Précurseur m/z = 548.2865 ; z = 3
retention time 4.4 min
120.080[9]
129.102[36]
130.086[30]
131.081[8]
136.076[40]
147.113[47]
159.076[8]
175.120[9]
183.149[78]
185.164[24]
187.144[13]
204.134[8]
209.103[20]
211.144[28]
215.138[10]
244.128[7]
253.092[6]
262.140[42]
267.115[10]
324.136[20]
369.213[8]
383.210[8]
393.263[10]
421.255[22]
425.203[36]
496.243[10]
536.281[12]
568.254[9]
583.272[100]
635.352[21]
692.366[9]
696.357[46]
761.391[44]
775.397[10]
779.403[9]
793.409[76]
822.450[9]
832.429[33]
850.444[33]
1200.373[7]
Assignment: IVAHN(deam)VGSAPLSAYDK, very high
Modified residues: deamidation on N5; Calculated monoisotopic mass: 1641.8362 Da; Explained intensity: 89%; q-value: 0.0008; Source protein: Cytotoxicity-associated immunodominant antigen (cagA, Q9ZLT1); Protein's organism: Helicobacter pylori; Precursor neutral mass: 1641.838 Da; Residues the ladder does not order: I1-H4
Assigned peaks: 129.102 y_1-H2O, 130.086 y_1-NH3, 131.081 internal SA-CO, 136.076 imm Y, 147.113 y_1, 159.076 internal SA, 183.149 internal PL-CO, 185.164 a_2, 209.103 internal AH, 211.144 internal PL, 244.128 y_2-H2O, 253.092 internal HN(deam), 262.140 y_2, 369.213 internal SAPL, 393.263 a_4, 421.255 b_4, 425.203 y_3, 496.243 y_4, 536.281 b_5, 583.272 y_5, 635.352 b_6, 692.366 b_7, 696.357 y_6, 761.391 b_8-H2O, 775.397 y_7-H2O, 779.403 b_8, 793.409 y_7, 822.450 a_9, 832.429 b_9-H2O, 850.444 b_9

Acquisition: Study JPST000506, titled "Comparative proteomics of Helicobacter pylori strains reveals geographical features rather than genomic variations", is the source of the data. Sample details: organism: Helicobacter pylori. Peptides were generated by digestion with trypsin.